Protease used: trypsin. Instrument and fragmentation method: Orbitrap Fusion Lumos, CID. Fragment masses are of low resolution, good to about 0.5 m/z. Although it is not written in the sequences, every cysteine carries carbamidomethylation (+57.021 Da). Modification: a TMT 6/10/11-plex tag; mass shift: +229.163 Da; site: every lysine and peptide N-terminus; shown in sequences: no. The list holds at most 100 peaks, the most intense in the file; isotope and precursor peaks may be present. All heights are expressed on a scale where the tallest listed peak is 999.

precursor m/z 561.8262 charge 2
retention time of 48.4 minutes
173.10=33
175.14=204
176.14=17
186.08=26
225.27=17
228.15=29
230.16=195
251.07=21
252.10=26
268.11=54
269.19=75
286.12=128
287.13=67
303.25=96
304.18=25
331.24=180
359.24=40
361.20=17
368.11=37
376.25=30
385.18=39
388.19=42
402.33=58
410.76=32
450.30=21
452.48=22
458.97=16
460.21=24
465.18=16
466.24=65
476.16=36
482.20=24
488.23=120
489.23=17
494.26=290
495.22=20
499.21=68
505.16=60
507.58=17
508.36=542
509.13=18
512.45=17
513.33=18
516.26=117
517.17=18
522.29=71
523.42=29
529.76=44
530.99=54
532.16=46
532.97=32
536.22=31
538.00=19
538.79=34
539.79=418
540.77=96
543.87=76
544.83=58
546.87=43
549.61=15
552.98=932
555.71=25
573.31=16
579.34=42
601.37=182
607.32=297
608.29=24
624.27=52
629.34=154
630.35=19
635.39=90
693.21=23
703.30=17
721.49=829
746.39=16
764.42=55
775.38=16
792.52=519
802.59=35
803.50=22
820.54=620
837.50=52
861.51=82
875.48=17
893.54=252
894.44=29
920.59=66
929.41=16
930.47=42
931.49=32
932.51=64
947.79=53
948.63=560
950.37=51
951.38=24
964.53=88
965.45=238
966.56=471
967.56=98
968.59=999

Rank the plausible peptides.
TYLNVQR (0.99)

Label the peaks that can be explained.
175.14 y1 +R; 402.33 y3 +VQ; 516.26 y4 +N; 629.34 y5 +L; 792.52 y6 +Y; 331.24 b1 +T; 494.26 b2 +Y; 607.32 b3 +L; 721.49 b4 +N; 820.54 b5 +V; 948.63 b6 +Q; 286.12 y2-17; 802.59 b5-18; 930.47 b6-18; 466.24 a2; 579.34 a3; 303.25 y2 or a1; 552.98 precursor-18^2; 495.22 b2 M+1; 517.17 y4 M+1; 608.29 b3 M+1; 630.35 y5 M+1